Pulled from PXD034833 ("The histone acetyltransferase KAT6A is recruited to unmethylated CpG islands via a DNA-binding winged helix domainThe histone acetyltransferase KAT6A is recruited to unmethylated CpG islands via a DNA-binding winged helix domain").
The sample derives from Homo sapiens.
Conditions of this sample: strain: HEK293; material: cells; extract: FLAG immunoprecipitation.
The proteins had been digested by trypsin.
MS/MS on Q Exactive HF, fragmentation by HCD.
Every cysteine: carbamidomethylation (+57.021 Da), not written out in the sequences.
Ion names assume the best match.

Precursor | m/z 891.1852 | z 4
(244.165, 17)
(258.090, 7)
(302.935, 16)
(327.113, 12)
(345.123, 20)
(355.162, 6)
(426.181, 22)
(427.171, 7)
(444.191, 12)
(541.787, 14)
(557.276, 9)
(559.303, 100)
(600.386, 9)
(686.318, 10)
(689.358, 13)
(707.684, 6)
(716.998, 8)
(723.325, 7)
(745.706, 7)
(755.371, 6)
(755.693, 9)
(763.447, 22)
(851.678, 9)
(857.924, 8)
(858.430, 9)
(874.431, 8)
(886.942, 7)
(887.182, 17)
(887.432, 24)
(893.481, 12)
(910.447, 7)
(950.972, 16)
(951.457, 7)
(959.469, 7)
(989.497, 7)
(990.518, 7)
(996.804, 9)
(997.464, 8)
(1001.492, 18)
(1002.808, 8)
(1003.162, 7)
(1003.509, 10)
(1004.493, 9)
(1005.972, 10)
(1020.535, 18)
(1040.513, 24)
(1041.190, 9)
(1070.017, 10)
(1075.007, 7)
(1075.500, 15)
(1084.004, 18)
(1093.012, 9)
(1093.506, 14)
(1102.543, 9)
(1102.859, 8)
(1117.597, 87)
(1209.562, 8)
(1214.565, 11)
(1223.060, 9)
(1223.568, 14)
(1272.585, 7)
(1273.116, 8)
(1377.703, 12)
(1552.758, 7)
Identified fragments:
| m/z | ion |
|---|---|
| 559.303 | y9++ |
| 1117.597 | y9 |
| 426.181 | b4-H2O |
| 763.447 | y6 |
| 345.123 | b3 |
| 1001.492 | y16++ |
| 1084.004 | b18-H2O++ |
| 1020.535 | y8 |
| 244.165 | y2 |
| 950.972 | y15++ |
| 1223.568 | b20++ isotope |
| 1093.506 | b18++ isotope |
| 689.358 | y11++ |
| 1377.703 | y11 |
| 444.191 | b4 |
| 327.113 | b3-H2O |
| 1214.565 | b20-NH3++ |
| 1070.017 | y17++ |
| 1005.972 | b16++ |
| 1003.509 | y8-NH3 |
| 686.318 | b6 |
| 858.430 | y14++ isotope |
| 1093.012 | b18++ |
| 557.276 | b5 |
| 600.386 | y5 |
| 1223.060 | b20++ |
| 997.464 | b16-NH3++ |
| 857.924 | y14++ |
| 258.090 | b2 |
| 959.469 | y23+++ |
| 910.447 | y22+++ |
| 355.162 | internal PQE |
Rank 1: CPSVIEFGKYEIHTWYSSPYPQEYSRLPK, almost certain, 99%
Calculated mass: 3560.7075 Da | Mass error: +1.2 ppm | Matched intensity: 64% | Bonds covered: 17 of 28 | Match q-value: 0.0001 | Protein's organism: Homo sapiens | Measured neutral mass: 3560.712 Da | Order not shown by the fragments: C1-P2, G8-I12, P19-Y20, Q22-E23, S25-L27, P28-K29